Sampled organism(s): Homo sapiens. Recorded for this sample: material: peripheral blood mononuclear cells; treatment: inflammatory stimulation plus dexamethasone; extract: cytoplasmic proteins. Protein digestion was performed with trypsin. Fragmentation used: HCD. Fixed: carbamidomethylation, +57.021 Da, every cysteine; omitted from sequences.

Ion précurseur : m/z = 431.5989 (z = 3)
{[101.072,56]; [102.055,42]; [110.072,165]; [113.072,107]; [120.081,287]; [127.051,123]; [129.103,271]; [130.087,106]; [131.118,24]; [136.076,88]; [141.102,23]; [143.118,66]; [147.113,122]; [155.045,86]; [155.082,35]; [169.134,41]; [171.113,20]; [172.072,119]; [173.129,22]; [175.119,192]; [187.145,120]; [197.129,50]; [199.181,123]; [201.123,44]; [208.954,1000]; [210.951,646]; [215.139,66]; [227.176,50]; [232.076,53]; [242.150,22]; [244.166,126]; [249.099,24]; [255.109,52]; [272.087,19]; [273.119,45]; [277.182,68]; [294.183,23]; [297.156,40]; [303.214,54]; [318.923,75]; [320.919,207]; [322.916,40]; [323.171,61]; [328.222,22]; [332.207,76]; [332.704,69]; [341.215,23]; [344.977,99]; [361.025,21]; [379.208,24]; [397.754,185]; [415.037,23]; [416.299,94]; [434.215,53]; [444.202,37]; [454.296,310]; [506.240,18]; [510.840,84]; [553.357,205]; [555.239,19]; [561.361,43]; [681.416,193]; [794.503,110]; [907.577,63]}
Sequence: GNTLLLQHLKR (near certain, 99%)
Molecular formula: C57H101N19O15
Theoretical neutral mass: 1291.7725 Da
Species: Homo sapiens
Precursor neutral mass: 1291.775 Da
Stretches of unproven order: G1-N2
Fragment annotation: y1 = 175.119, y2 = 303.214, y3 = 416.299, y4 = 553.357, y4++ = 277.182, y5 = 681.416, y5++ = 341.215, y6 = 794.503, y6++ = 397.754, y7 = 907.577, y7++ = 454.296, y8++ = 510.840, y9++ = 561.361, b2 = 172.072, b3 = 273.119, b2-NH3 = 155.045, b3-H2O = 255.109, int TLL = 328.222, int LQH = 379.208, imm(Q) = 101.072, imm(H) = 110.072